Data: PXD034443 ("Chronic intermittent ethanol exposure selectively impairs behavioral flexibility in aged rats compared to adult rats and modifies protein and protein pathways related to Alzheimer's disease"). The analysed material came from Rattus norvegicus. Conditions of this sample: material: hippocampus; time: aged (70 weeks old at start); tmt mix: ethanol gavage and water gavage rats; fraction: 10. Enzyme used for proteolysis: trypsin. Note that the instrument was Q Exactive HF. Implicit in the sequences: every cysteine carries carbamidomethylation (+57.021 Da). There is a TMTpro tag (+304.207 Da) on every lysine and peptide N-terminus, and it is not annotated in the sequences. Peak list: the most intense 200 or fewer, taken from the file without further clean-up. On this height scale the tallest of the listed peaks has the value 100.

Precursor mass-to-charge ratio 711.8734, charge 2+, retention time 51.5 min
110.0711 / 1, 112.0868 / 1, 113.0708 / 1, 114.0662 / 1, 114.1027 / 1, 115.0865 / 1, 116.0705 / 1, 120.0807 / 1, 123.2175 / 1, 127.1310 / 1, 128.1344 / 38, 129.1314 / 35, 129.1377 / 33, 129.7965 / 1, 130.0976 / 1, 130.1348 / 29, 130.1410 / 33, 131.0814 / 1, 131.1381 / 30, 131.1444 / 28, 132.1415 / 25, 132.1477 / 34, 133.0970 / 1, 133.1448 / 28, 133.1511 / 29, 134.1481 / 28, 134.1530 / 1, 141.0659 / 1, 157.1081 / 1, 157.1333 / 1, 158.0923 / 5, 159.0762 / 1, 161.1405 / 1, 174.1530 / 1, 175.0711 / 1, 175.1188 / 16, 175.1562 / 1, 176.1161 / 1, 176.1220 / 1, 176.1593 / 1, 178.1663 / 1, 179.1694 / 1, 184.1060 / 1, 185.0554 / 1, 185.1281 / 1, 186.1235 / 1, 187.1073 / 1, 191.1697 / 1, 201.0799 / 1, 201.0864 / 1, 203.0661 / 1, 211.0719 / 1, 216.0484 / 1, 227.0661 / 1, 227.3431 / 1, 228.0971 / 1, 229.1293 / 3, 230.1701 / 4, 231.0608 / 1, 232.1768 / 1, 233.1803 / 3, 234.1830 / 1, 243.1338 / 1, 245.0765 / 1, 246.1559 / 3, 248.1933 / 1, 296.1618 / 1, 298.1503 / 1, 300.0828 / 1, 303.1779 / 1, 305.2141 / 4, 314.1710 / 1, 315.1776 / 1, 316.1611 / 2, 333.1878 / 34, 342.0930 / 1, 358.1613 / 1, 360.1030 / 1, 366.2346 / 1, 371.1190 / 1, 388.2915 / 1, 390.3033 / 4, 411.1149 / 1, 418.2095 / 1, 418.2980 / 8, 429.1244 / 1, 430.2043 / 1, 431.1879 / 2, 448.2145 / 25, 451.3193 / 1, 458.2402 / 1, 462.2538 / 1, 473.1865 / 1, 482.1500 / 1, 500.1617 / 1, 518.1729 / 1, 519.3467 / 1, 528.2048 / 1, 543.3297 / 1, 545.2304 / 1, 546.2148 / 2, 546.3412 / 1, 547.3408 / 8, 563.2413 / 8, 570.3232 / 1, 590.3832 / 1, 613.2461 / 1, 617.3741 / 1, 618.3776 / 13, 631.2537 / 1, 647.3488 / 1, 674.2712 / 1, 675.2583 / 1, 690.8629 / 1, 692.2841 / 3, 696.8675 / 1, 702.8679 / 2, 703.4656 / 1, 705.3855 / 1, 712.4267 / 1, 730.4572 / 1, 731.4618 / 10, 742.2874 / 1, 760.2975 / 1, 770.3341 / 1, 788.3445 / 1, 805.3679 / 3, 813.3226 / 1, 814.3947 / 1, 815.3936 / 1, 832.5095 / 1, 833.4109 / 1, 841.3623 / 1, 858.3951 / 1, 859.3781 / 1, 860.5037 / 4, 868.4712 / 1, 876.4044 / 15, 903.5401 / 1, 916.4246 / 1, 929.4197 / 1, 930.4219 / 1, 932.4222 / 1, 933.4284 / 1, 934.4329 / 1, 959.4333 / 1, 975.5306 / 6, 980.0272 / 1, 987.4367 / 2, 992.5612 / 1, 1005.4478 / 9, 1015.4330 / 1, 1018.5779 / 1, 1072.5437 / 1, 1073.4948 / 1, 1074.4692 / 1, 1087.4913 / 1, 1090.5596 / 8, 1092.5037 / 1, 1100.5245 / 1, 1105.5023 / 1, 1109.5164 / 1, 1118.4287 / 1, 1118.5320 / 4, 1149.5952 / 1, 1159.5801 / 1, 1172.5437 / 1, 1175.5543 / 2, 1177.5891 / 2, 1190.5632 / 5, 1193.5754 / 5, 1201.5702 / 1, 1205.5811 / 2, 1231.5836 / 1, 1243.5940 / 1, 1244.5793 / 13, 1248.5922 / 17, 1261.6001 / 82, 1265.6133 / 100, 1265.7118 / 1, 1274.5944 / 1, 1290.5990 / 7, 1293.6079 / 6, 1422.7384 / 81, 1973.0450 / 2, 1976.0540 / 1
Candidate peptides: {"LEAIEDDSAR": "99%"}
Modified residues: only the fixed ones
Formula: C53[13C]7H100N14[15N]2O23
Monoisotopic mass: 1421.7323 Da
Error: -0.0 ppm
Cleavages seen: 9 of 9
Species: Rattus norvegicus
Order not shown by the fragments: none
Ion assignments: {"175.1188": "y1", "246.1559": "y2", "333.1878": "y3", "448.2145": "y4", "563.2413": "y5", "692.2841": "y6", "805.3679": "y7", "876.4044": "y8", "1005.4478": "y9", "418.2980": "b1", "547.3408": "b2", "618.3776": "b3", "731.4618": "b4", "860.5037": "b5", "975.5306": "b6", "1090.5596": "b7", "1177.5891": "b8", "157.1081": "y1-H2O", "158.0923": "y1-NH3", "229.1293": "y2-NH3", "315.1776": "y3-H2O", "316.1611": "y3-NH3", "430.2043": "y4-H2O", "431.1879": "y4-NH3", "545.2304": "y5-H2O", "546.2148": "y5-NH3", "674.2712": "y6-H2O", "675.2583": "y6-NH3", "788.3445": "y7-NH3", "858.3951": "y8-H2O", "859.3781": "y8-NH3", "987.4367": "y9-H2O", "1072.5437": "b7-H2O", "1159.5801": "b8-H2O", "390.3033": "a1", "519.3467": "a2", "590.3832": "a3", "703.4656": "a4", "832.5095": "a5", "1149.5952": "a8", "702.8679": "parent-H2O++", "1422.7384": "parent", "296.1618": "internal-EAI-H2O", "314.1710": "internal-EAI", "342.0930": "internal-EDD-H2O", "358.1613": "internal-IED", "360.1030": "internal-EDD", "473.1865": "internal-IEDD", "112.0868": "imm. R-NH3", "305.2141": "tag ion", "127.1310": "reporter ion", "128.1344": "reporter ion", "129.1314": "reporter ion", "129.1377": "reporter ion", "130.1348": "reporter ion", "130.1410": "reporter ion", "131.1381": "reporter ion", "131.1444": "reporter ion", "132.1415": "reporter ion", "132.1477": "reporter ion", "133.1448": "reporter ion", "133.1511": "reporter ion", "134.1481": "reporter ion", "134.1530": "reporter ion", "176.1220": "y1 iso1"}